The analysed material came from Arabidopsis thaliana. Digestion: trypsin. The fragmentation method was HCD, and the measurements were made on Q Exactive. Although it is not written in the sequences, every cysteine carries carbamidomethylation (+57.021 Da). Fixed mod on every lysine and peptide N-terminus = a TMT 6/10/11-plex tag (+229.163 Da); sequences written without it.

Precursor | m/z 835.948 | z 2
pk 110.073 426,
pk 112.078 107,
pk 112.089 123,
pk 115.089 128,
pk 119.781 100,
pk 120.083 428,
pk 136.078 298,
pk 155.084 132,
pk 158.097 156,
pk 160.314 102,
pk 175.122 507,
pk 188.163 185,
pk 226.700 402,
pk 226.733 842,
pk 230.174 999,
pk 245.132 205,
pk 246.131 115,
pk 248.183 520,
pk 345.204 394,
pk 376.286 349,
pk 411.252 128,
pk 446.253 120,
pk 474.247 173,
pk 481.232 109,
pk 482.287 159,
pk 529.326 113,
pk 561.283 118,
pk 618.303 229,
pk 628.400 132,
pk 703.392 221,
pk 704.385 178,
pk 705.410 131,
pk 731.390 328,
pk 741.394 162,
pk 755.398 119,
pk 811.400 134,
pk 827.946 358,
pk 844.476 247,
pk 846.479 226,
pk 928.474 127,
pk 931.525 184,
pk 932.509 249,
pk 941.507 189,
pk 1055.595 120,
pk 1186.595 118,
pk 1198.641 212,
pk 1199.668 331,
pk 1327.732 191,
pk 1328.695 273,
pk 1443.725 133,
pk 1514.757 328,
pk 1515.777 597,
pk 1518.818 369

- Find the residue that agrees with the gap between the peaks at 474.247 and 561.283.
  Between the peaks lies a gap of 87.036, matching serine (S), for which the residue mass is 87.032.

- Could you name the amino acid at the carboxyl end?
  That is arginine (R).

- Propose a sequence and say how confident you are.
  DESGILSPFSFSR
Probability correct: 99%

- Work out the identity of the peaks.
  y_1: 175.122
b_1: 345.204
b_2: 474.247
b_3: 561.283
b_4: 618.303
b_5: 731.390
b_6: 844.476
y_1-17: 158.097
y_2-17: 245.132
a_2: 446.253
a_5: 703.392
imm R-17: 112.089
imm F: 120.083
whole tag: 230.174
a_5 13C: 704.385

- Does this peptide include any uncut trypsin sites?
  Count: 0.

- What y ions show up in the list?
  y1.

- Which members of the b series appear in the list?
  b1, b2, b3, b4, b5 and b6.